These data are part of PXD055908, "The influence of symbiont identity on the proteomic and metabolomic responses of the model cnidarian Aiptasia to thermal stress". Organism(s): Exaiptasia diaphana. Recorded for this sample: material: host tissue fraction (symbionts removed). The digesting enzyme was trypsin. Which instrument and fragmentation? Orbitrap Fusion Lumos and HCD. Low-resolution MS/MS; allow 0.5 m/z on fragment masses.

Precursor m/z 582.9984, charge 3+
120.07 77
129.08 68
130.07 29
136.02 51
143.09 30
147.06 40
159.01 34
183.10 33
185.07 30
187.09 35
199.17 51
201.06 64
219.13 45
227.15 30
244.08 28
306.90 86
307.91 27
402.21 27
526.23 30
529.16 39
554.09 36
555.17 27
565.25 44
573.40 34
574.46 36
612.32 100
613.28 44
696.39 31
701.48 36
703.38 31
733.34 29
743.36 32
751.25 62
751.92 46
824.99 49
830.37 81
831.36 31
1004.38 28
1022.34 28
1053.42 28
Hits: {"AQH[+57.0215]ILEESGLPIIAAK": "20%", "AQHILE[+57.0215]ESGLPIIAAK": "10%", "AQHILEE[+57.0215]SGLPIIAAK": "10%"}
The fragments leave the site open.
Matched peaks for the leading candidate:
* 129.08 = y1-H2O
* 147.06 = y1
* 306.90 = y6 2+
* 402.21 = y4
* 612.32 = y6
* 613.28 = y6 iso1
* 1004.38 = b9-H2O
* 1022.34 = b9